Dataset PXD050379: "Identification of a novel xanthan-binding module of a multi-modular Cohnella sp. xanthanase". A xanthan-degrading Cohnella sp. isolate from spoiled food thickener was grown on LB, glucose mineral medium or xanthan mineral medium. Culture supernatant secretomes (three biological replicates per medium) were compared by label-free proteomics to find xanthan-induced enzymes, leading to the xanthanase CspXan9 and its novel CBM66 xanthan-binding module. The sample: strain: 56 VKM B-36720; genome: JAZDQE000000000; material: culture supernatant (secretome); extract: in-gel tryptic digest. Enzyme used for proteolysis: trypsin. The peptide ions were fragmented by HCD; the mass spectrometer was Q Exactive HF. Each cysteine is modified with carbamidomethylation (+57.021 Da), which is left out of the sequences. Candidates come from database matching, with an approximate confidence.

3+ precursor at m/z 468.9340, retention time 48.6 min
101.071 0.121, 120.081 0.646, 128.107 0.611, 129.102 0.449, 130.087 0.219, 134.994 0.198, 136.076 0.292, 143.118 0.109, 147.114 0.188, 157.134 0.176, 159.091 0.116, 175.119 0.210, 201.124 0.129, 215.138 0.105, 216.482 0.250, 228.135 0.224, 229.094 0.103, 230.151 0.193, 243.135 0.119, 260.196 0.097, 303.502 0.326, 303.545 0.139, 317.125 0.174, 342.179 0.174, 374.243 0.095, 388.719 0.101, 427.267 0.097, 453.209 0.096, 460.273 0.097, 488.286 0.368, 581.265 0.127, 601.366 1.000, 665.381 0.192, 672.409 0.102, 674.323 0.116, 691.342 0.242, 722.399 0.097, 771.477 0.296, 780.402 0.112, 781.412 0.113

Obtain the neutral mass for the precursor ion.
The expression (m/z − 1.00728) × 3 evaluates to 1403.780 Da.

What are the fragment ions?
Q immonium (101.07), F immonium (120.08), y1-H2O (129.10), y1-NH3 (130.09), y1 (147.11), internal LN (228.14), internal NN (229.09), b2 (230.15), y2 (260.20), internal LNN (342.18), y3 (374.24), y4 (488.29), y5 (601.37), b6-NH3 (674.32), b6 (691.34), y7 (771.48)

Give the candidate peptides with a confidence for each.
TKEFQGILNNLK
ID confidence: 99%

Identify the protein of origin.
Large ribosomal subunit protein uL4 (rplD, A0ABT6T980, Cohnella hashimotonis), residues 136 to 147.